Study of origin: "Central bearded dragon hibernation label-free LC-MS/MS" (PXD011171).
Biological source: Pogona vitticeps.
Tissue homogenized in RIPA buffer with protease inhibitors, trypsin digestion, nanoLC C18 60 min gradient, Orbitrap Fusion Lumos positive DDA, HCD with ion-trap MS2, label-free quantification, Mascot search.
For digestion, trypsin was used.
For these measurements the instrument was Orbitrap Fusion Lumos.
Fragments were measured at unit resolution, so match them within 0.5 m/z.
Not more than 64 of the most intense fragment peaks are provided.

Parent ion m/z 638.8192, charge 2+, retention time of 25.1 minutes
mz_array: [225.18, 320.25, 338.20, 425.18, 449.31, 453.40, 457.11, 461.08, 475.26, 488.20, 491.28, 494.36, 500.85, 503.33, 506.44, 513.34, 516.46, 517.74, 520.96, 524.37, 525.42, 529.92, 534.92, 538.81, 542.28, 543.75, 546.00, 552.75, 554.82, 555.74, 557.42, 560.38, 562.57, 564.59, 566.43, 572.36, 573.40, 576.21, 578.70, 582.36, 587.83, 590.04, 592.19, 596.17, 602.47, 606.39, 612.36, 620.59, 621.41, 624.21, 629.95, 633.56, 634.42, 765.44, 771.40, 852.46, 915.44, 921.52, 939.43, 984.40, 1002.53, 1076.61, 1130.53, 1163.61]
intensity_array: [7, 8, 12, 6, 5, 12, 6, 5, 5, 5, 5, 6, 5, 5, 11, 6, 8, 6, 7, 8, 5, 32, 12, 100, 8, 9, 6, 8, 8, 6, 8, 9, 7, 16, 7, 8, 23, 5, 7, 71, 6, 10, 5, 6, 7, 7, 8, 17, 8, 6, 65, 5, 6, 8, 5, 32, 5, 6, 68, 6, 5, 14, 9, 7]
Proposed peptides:
1. ISHSSMQGSSKK	very strong
Modified residues: none
Elemental formula: C51H89N17O19S
Precursor mass error: -0.2 ppm
Matched intensity: 63%
Backbone bonds with an ion: 11 of 11
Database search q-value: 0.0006
Species: Pogona vitticeps
Observed mass: 1275.624 Da
Order not shown by the fragments: none
Ion assignments: [(320.25, "b3-H2O"), (338.20, "b3"), (425.18, "b4"), (449.31, "y4"), (494.36, "b5-H2O"), (506.44, "y5"), (529.92, "y10-H2O 2+"), (538.81, "y10 2+"), (573.40, "y11-H2O 2+"), (582.36, "y11 2+"), (629.95, "p-H2O 2+"), (634.42, "y6"), (765.44, "y7"), (771.40, "b7"), (852.46, "y8"), (915.44, "b9"), (921.52, "y9-H2O"), (939.43, "y9"), (984.40, "b10-H2O"), (1002.53, "b10"), (1076.61, "y10"), (1130.53, "b11"), (1163.61, "y11")]